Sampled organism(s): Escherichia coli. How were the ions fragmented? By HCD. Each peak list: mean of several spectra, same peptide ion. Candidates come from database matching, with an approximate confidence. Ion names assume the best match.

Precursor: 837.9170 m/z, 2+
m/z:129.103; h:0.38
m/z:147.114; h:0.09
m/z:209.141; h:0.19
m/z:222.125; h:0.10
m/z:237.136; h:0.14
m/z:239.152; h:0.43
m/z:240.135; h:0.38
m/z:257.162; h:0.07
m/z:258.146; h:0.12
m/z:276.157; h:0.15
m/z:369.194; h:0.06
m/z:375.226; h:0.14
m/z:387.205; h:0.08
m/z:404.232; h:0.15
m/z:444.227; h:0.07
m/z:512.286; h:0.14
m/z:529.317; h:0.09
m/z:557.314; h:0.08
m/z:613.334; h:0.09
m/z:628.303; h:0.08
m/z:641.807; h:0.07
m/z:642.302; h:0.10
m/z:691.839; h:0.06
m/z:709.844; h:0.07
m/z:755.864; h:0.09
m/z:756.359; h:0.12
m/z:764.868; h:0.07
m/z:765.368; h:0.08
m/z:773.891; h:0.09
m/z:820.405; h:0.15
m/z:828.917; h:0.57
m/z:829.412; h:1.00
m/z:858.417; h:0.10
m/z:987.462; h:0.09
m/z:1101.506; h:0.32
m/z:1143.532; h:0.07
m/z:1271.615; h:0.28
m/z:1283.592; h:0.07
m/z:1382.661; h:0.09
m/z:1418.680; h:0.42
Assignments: 147.114 is y1+ +K, 276.157 is y2+ +E, 375.226 is y3+ +V, 512.286 is y4+ +H, 613.334 is y5+ +T, 858.417 is y7+ +NM, 987.462 is y8+ +E, 1101.506 is y9+ +N, 1271.615 is y11+ +GI, 1418.680 is y12+ +F, 709.844 is y12++, 773.891 is y13++ +K, 257.162 is b2+ +QK, 404.232 is b3+ +F, 764.868 is b13++, 129.103 is y1-H2O+, 258.146 is y2-H2O+, 239.152 is b2-H2O+, 240.135 is b2-NH3+, 387.205 is b3-NH3+, 444.227 is b4-NH3+, 557.314 is b5-NH3+, 1283.592 is b11-NH3+, 641.807 is b11-H2O++, 642.302 is b11-NH3++, 1382.661 is b12-NH3+, 691.839 is b12-NH3++, 755.864 is b13-H2O++, 756.359 is b13-NH3++, 828.917 is prec-H2O++, 829.412 is prec-NH3++, 209.141 is int HV-CO, 237.136 is int HV, 765.368 is b13++ isotope
Putative IDs:
1. QKFGINENMTHVEK	99%
Modifications: none; Chemical formula: C72H115N21O23S; Theoretical neutral mass: 1673.8195 Da; Matched intensity: 92%; Cleavages seen: 11 of 13; From protein: Universal stress protein E (uspE, P0AAC0); Residues: 234-247; Taxon: Escherichia coli; Order not shown by the fragments: G4-I5, N8-M9